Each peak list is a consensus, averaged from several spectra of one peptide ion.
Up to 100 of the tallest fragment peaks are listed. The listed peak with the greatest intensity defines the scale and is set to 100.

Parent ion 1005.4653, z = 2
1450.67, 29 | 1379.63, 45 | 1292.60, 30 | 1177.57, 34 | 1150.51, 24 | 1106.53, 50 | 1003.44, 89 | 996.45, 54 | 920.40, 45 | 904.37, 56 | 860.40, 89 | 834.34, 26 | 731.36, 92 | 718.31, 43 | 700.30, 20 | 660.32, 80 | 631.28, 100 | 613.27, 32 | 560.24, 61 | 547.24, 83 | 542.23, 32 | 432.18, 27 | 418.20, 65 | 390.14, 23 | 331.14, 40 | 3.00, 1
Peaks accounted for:
y4: 418.20
y5 +E: 547.24
y6 +L: 660.32
y7 +A: 731.36
y8 +E: 860.40
y10 +VF: 1106.53
y11 +A: 1177.57
y12 +D: 1292.60
y13 +S: 1379.63
y14 +A: 1450.67
y17^2 +C(cam)TQ: 920.40
b3 +GLC(cam): 331.14
b4 +T: 432.18
b5 +Q: 560.24
b6 +A: 631.28
b7 +S: 718.31
b9 +DA: 904.37
b10 +V: 1003.44
b11 +F: 1150.51
b5-18: 542.23
b6-18: 613.27
b7-18: 700.30
p-18^2: 996.45
internal-C(cam)TQ: 390.14
Candidate peptides:
1) GLC(cam)TQASDAVFEALEGDAR [99%]
Monoisotopic mass: 2008.9160 Da | Share of listed intensity explained: 98% | Cleavages seen: 14 of 18 | Order not shown by the fragments: G1-L2, G16-R19

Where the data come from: Derived from Zea mays. Spectra were acquired by CID fragmentation.